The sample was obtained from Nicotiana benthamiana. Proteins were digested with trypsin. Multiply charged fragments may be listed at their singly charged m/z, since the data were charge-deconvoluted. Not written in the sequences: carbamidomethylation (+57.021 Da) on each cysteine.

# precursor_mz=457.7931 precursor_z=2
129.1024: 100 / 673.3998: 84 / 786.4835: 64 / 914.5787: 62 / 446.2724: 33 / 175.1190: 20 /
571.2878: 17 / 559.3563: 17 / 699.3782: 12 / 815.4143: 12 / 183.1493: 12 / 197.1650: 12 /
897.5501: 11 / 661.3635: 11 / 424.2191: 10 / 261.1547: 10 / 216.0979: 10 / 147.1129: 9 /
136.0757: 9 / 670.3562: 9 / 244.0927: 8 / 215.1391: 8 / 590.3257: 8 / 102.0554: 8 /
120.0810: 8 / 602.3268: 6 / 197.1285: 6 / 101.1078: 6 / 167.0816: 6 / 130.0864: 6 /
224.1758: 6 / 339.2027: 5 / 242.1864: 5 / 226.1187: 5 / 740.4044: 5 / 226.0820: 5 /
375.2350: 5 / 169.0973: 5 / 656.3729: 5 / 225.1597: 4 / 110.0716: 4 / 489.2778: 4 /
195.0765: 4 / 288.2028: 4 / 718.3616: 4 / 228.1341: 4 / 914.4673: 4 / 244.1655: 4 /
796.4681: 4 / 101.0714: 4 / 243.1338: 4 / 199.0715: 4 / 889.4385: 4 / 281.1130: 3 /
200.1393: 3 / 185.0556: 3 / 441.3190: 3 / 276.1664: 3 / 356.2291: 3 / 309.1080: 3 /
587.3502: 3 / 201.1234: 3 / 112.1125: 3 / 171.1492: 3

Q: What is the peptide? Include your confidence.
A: KLNIAVTR
Estimated probability: 99%
Also possible: none in contention

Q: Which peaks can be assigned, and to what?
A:
101.1078,a1
175.1190,y1
224.1758,b2-H2O
225.1597,b2-NH3
242.1864,b2
276.1664,y2
339.2027,b3-NH3
356.2291,b3
375.2350,y3
446.2724,y4
559.3563,y5
656.3729,y6-NH3
673.3998,y6
786.4835,y7
914.5787,parent

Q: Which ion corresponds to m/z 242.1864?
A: m/z 242.1864 is identified as b2, representing the first 2 residues (KL), charge 1+.

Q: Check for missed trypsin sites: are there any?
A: 1 left uncut: after K1.

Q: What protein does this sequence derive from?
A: Small ribosomal subunit protein uS3c (rps3, Q3C1L6, Nicotiana sylvestris), residues 109 to 116.